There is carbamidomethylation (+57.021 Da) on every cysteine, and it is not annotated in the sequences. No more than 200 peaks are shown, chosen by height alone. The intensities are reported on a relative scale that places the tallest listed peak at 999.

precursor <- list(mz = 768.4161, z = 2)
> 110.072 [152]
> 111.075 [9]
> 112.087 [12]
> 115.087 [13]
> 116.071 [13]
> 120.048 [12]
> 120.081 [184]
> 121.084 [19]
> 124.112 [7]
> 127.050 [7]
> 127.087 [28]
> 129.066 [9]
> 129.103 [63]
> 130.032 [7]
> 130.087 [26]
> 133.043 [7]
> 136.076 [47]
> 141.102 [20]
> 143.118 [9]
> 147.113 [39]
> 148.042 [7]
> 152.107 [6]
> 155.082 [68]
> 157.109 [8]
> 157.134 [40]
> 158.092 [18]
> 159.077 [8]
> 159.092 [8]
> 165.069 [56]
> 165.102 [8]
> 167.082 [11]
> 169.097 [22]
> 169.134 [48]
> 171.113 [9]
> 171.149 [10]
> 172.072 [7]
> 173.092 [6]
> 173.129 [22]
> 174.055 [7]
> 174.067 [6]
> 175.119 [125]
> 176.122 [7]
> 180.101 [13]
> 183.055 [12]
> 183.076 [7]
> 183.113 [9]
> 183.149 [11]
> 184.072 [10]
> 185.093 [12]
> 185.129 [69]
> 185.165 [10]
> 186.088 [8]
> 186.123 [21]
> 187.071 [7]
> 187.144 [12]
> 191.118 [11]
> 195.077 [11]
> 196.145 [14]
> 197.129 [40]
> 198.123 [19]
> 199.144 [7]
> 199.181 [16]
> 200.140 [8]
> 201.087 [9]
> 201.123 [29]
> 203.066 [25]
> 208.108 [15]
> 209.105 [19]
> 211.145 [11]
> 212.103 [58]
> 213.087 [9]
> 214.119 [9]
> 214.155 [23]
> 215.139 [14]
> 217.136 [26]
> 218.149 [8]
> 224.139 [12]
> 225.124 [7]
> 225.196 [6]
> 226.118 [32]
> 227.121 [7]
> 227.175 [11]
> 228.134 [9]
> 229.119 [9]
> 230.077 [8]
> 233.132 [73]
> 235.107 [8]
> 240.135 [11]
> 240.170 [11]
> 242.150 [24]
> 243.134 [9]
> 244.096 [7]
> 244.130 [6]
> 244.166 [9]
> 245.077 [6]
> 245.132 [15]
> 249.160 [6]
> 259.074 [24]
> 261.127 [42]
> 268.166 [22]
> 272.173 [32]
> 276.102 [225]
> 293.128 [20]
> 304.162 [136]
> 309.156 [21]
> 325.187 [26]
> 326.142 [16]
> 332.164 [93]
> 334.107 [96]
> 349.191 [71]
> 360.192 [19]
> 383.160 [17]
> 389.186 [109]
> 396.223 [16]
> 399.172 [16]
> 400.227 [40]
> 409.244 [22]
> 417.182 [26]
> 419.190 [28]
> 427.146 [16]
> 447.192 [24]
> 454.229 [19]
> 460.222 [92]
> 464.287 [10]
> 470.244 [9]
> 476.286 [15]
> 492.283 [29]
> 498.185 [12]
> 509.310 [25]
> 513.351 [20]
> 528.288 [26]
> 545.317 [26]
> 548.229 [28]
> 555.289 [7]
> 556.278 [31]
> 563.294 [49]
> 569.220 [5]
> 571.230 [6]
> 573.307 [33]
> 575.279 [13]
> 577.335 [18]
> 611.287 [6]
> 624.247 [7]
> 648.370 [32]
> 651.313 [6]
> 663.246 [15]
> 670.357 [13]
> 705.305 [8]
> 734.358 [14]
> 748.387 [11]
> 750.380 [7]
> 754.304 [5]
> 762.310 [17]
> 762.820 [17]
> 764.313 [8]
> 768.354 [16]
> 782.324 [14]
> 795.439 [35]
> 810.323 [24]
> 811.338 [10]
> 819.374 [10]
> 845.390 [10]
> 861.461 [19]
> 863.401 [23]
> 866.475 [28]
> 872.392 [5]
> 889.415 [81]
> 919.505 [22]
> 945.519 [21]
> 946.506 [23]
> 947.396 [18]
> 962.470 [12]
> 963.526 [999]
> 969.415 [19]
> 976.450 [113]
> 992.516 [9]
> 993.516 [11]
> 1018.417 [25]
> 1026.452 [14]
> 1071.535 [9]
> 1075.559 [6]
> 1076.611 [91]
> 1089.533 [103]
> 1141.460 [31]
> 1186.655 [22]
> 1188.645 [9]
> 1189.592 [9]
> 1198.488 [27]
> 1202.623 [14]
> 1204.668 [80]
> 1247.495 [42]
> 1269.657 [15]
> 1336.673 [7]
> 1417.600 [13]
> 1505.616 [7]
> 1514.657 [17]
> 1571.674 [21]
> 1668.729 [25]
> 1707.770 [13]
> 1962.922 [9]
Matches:
1. ALM[+15.9949]QLPAFATSITR, probability 99%
Elemental formula: C68H114N18O20S
Mass error: -0.1 ppm
Explained intensity: 49%
Backbone bonds with an ion: 10 of 13
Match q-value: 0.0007
Measured neutral mass: 1534.818 Da
Residues the ladder does not order: A1-L2, S11-T13
Peak assignments: Imm-R-NH3 = 112.087; Imm-F = 120.081; Imm-F M+1 = 121.084; int PA-CO = 141.102; int AT-H2O = 155.082; y(1)-H2O = 157.109; a(2) = 157.134; y(1)-NH3 = 158.092; int PA = 169.097; int AT = 173.092; int SI-CO = 173.129; y(1) = 175.119; y(1) M+1 = 176.122; int SI-H2O = 183.113; int LP-CO = 183.149; b(2) = 185.129; int IT-CO = 187.144; int IT-H2O = 197.129; int SI = 201.123; int LP = 211.145; int QL-CO = 214.155; int IT = 215.139; int LM[+15.9949]-CO = 233.132; int QL = 242.150; int LM[+15.9949] = 261.127; b(3)-CH4SO = 268.166; int M[+15.9949]Q = 276.102; b(3) = 332.164; int LM[+15.9949]Q = 389.186; b(4)-CH4SO = 396.223; b(4) = 460.222; y(4) = 476.286; b(5)-CH4SO = 509.310; b(5)-NH3 = 556.278; b(5) = 573.307; int PAFATS = 575.279; y(5) = 577.335; y(6) = 648.370; b(6) = 670.357; y(7) = 795.439; y(8) = 866.475; y(9)-H2O = 945.519; y(9)-NH3 = 946.506; y(9) = 963.526; y(10) = 1076.611; y(11)-H2O = 1186.655; y(11) = 1204.668

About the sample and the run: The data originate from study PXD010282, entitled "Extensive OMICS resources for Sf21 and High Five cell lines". The study covers Spodoptera frugiperda and Trichoplusia ni. Conditions of this sample: strain: Sf21; material: cells; extract: tryptic peptides, high pH reversed-phase prefractionated; method: MaxQuant Andromeda peak list, HCD FTMS. The peptides result from digestion with trypsin. Fragment peaks have been charge-reduced to 1+ wherever their charge could be determined.